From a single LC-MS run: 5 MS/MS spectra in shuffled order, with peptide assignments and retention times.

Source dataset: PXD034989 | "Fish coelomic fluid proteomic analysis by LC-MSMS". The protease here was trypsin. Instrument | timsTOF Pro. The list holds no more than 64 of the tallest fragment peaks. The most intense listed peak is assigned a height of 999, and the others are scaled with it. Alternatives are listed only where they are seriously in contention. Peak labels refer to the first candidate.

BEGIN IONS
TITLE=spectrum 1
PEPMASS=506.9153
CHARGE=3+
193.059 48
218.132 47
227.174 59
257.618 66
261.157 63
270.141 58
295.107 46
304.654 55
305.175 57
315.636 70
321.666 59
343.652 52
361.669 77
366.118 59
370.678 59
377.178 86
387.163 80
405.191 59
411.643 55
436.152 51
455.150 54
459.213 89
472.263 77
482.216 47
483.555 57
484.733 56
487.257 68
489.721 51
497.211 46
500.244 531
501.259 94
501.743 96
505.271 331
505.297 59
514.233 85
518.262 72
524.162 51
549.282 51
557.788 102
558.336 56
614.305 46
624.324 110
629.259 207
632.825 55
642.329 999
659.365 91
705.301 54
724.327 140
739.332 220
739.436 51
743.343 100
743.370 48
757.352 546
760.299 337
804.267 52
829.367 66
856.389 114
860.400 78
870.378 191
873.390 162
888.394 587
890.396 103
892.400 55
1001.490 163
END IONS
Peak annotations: 505.271 (y(4)) | 642.329 (y(5) +H) | 321.666 (y(5)^2) | 757.352 (y(6) +D) | 888.394 (y(7) +M) | 1001.490 (y(8) +L) | 557.788 (y(9)^2 +L) | 518.262 (b(4)) | 487.257 (y(4)-H2O) | 624.324 (y(5)-H2O) | 870.378 (y(7)-H2O) | 549.282 (y(9)-NH3^2) | 387.163 (b(3)-H2O) | 500.244 (b(4)-H2O) | 860.400 (b(7)-NH3) | 377.178 (a(3)) | 227.174 (LL internal) | 261.157 (FL internal) | 455.150 (DHSD internal)
Peptide call: QEFLLMDHSDRK
Confidence: 0.99
Other candidates: none
RT (min): 29.9

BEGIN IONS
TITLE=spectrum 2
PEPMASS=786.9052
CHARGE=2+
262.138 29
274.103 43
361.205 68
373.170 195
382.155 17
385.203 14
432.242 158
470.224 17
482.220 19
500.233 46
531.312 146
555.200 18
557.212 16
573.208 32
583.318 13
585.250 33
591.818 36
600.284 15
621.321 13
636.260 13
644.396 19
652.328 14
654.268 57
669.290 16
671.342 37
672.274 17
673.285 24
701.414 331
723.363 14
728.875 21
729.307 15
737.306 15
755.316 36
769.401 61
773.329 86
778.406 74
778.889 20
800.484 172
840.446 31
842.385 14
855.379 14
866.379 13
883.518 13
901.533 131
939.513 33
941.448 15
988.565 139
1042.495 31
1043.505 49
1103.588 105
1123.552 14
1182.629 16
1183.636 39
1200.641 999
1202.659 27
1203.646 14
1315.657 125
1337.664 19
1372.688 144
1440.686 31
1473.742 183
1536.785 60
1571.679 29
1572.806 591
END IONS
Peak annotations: 262.138 (y(2) +DK) | 361.205 (y(3) +V) | 432.242 (y(4) +A) | 531.312 (y(5) +V) | 644.396 (y(6) +L) | 701.414 (y(7) +G) | 800.484 (y(8) +V) | 901.533 (y(9) +T) | 988.565 (y(10) +S) | 1103.588 (y(11) +D) | 1200.641 (y(12) +P) | 1315.657 (y(13) +D) | 1372.688 (y(14) +G) | 1473.742 (y(15) +T) | 373.170 (b(4)) | 470.224 (b(5) +P) | 585.250 (b(6) +D) | 672.274 (b(7) +S) | 773.329 (b(8) +T) | 1042.495 (b(11) +VGL) | 883.518 (y(9)-H2O) | 1182.629 (y(12)-H2O) | 591.818 (y(12)-H2O^2) | 654.268 (b(7)-H2O) | 755.316 (b(8)-H2O) | 1123.552 (b(12)-H2O) | 1572.806 (prec) | 274.103 (TGD internal) | 385.203 (VAVD internal) | 500.233 (PDSTV internal)
Peptide call: VTGDPDSTVGLVAVDK
Confidence: 0.99
Other candidates: none
RT (min): 50.6

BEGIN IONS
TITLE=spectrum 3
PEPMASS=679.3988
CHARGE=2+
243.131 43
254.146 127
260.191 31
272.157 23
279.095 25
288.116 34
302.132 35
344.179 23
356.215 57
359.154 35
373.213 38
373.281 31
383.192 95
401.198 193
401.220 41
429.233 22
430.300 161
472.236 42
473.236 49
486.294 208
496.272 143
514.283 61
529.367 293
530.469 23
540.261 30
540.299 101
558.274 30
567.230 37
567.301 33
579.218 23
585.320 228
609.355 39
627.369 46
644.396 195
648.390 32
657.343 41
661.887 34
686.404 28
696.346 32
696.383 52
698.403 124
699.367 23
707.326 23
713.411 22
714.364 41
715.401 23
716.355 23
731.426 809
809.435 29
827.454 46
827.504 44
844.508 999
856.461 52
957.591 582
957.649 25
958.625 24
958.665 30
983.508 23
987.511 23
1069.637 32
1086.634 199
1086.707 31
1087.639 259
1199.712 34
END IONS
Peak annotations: 373.281 (y(3) +LIK) | 430.300 (y(4) +G) | 529.367 (y(5) +V) | 644.396 (y(6) +D) | 731.426 (y(7) +S) | 844.508 (y(8) +L) | 957.591 (y(9) +I) | 1086.634 (y(10) +E) | 1199.712 (y(11) +I) | 272.157 (b(3) +GTI) | 401.198 (b(4) +E) | 514.283 (b(5) +I) | 627.369 (b(6) +L) | 713.411 (y(7)-H2O) | 254.146 (b(3)-H2O) | 383.192 (b(4)-H2O) | 496.272 (b(5)-H2O) | 609.355 (b(6)-H2O) | 696.383 (b(7)-H2O) | 243.131 (IE internal) | 302.132 (SDV internal) | 344.179 (TIE internal) | 356.215 (IEI internal) | 359.154 (SDVG internal) | 429.233 (ILSD internal) | 1087.639 (y(10) iso1)
Peptide call: GTIEILSDVGLIK
Confidence: 0.99
Other candidates: none
RT (min): 82.1

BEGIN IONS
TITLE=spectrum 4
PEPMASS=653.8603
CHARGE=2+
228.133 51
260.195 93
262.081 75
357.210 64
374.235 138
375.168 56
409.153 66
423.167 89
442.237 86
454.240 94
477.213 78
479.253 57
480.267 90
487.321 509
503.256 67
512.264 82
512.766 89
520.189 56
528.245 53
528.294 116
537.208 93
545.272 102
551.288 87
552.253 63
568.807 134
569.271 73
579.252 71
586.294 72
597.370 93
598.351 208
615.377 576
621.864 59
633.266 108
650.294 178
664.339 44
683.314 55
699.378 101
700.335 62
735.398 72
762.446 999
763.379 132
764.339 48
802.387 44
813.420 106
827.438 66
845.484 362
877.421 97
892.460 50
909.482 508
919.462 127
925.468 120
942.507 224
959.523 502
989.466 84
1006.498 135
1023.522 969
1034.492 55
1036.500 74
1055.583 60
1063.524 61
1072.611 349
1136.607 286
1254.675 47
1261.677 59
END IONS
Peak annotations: 260.195 (y(2) +IK) | 374.235 (y(3) +N) | 487.321 (y(4) +L) | 615.377 (y(5) +Q) | 762.446 (y(6) +F) | 909.482 (y(7) +M[+15.9949]) | 1023.522 (y(8) +N) | 512.264 (y(8)^2) | 1136.607 (y(9) +L) | 568.807 (y(9)^2) | 545.272 (b(5)) | 357.210 (y(3)-NH3) | 598.351 (y(5)-NH3) | 845.484 (y(7)-CH4SO) | 892.460 (y(7)-NH3) | 959.523 (y(8)-CH4SO) | 1006.498 (y(8)-NH3) | 480.267 (y(8)-CH4SO^2) | 1072.611 (y(9)-CH4SO) | 528.245 (b(5)-NH3) | 802.387 (b(7)-H2O) | 621.864 (prec-CH4SO^2) | 228.133 (LN internal) | 375.168 (LNM[+15.9949] internal) | 409.153 (NM[+15.9949]F internal) | 423.167 (M[+15.9949]FQ internal) | 503.256 (FQLN internal) | 537.208 (NM[+15.9949]FQ internal) | 512.766 (y(8)^2 iso1)
Peptide call: GILNM[+15.9949]FQLNIK
Confidence: 0.99
Other candidates: none
RT (min): 76.4

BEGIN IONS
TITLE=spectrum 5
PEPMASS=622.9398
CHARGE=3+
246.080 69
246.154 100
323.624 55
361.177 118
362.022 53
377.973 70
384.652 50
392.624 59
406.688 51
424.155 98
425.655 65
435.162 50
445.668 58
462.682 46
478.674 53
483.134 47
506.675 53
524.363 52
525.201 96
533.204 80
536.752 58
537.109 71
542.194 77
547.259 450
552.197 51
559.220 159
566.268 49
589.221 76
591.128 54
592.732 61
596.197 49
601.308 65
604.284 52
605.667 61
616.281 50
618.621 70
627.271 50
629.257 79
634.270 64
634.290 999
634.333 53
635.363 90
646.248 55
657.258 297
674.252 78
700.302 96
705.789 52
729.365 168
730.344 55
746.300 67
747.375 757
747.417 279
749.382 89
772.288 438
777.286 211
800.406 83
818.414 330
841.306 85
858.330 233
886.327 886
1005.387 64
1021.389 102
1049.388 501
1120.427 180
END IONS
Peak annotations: 246.154 (y(2) +AR) | 361.177 (y(3) +D) | 547.259 (y(4) +W) | 634.290 (y(5) +S) | 747.375 (y(6) +L) | 818.414 (y(7) +A) | 657.258 (b(6)) | 772.288 (b(7) +D) | 886.327 (b(8) +N) | 1049.388 (b(9) +Y) | 525.201 (b(9)^2) | 1120.427 (b(10) +A) | 616.281 (y(5)-H2O) | 729.365 (y(6)-H2O) | 730.344 (y(6)-NH3) | 800.406 (y(7)-H2O) | 858.330 (a(8)) | 1021.389 (a(9)) | 424.155 (GHDN internal)
Peptide call: [-17.0265]-QTSYGHDNYALSWDAR
Confidence: 0.99
Other candidates: none
RT (min): 44.0